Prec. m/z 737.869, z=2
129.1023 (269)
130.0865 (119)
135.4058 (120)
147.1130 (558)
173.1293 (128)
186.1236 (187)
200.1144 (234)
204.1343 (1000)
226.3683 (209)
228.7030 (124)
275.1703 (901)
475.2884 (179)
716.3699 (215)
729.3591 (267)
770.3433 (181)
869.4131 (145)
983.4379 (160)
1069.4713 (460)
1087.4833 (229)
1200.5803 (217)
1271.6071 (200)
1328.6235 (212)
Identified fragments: y1 +K = 147.1130, y2 +G = 204.1343, y3 +A = 275.1703, y5 +SL = 475.2884, b1 +[Carbamyl]-R = 200.1144, b7 = 770.3433, b8 +V = 869.4131, b10 +MS = 1087.4833, b12 +LA = 1271.6071, b13 +G = 1328.6235, y1-H2O = 129.1023, y1-NH3 = 130.0865, y2-H2O = 186.1236, b10-H2O = 1069.4713, parent-NH3++ = 729.3591
Candidate sequences: {"[Carbamyl]-RPGEEGTVMSLAGK": "75%", "other": "25%"}
Observed mass: 1473.723 Da

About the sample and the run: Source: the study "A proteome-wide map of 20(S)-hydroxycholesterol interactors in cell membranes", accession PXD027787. Taxon: Mus musculus. A biotinylated, photoreactive chemoproteomics probe mimicking the osteogenic oxysterol 20(S)-hydroxycholesterol was used to map its protein interactors in membranes of living mouse fibroblasts. Probe pulldowns with competition by 20(S)-hydroxycholesterol and related sterols were quantified by TMT multiplexing or label-free analysis. Conditions of this sample: strain: NIH3T3; material: cell lysate; extract: biotinylated 20(S)-hydroxycholesterol probe pulldown. The protease here was trypsin. The method of fragmentation was HCD.